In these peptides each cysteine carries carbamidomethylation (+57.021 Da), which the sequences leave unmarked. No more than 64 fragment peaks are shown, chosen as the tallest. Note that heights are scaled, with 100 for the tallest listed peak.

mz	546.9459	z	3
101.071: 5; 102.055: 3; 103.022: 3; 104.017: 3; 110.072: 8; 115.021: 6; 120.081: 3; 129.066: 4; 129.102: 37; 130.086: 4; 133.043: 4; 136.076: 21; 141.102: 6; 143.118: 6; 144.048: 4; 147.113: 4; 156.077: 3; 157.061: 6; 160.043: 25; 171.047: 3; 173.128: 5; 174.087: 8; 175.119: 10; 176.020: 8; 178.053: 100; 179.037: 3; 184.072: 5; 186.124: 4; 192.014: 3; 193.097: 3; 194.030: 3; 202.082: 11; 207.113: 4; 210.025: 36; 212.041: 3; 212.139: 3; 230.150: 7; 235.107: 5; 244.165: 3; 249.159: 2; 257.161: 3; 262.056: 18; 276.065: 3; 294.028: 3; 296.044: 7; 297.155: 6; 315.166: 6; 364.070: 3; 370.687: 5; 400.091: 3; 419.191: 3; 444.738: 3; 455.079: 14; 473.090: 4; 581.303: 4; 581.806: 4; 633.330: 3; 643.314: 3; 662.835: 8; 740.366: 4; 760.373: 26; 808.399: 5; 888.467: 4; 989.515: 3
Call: NSIYATTKPTHSYR (confidence 99%)
Cleavages seen: 7 of 13
Order taken from the database: N1-S2, A5-T6, P9-Y13
Annotation: y6+ at 760.373, Imm-Y at 136.076, b2+ at 202.082, y1+ at 175.119, a2+ at 174.087, Imm-H at 110.072, y11++ at 662.835, b3-H2O+ at 297.155, b3+ at 315.166, b2-H2O+ at 184.072, y7+ at 888.467, y10++ isotope at 581.806, y10++ at 581.303, y8+ at 989.515, y7++ at 444.738

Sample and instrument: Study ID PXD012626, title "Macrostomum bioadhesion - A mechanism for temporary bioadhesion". The biological source of the sample is Macrostomum lignano. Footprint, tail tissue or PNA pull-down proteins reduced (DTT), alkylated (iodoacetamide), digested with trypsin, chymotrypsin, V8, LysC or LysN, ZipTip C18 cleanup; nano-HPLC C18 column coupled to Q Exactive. Digestion enzyme: trypsin. Which instrument and fragmentation? Q Exactive and HCD.